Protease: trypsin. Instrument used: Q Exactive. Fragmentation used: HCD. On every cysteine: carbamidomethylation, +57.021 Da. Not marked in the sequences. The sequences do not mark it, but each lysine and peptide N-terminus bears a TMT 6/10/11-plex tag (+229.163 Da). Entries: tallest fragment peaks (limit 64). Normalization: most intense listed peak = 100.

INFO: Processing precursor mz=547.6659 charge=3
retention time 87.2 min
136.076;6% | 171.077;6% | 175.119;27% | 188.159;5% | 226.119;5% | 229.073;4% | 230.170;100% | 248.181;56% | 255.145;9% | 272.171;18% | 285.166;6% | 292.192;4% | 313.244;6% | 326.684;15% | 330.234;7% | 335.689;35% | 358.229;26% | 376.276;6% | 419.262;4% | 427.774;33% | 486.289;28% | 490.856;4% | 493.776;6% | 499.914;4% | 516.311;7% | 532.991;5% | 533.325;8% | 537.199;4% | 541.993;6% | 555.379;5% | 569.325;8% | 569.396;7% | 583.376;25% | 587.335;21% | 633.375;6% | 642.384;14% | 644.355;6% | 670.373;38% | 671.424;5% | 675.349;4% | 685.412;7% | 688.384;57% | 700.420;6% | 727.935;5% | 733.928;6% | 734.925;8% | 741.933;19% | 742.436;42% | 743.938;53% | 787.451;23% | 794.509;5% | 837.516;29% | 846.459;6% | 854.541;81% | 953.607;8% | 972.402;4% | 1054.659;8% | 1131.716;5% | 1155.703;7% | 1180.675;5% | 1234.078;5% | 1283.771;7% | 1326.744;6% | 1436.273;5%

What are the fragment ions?
175.119,y1
272.171,y2
854.541,y5
427.774,y5++
953.607,y6
1054.659,y7
1155.703,y8
1283.771,y9
642.384,y9++
358.229,b1
486.289,b2
587.335,b3
688.384,b4
787.451,b5
685.412,b8++
255.145,y2-NH3
837.516,y5-NH3
419.262,y5-NH3++
633.375,y9-H2O++
569.325,b3-H2O
670.373,b4-H2O
330.234,a1
541.993,precursor-NH3+++
226.119,internal PQ
583.376,internal PQK
230.170,cleaved tag

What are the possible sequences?
QQTTVPQKPR
Confidence: 99%

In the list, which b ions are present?
b1, b2, b3, b4, b5 and b8.

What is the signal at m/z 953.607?
Peak at m/z 953.607, assigned y6: the last 6 residues (VPQKPR), charge 1+.

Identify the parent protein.
Polymerase delta-interacting protein 3 (POLDIP3, Q9BY77), residues 103 to 112.

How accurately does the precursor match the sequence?
The calculated m/z equals 547.6665; accordingly, the error equals -1.0 ppm.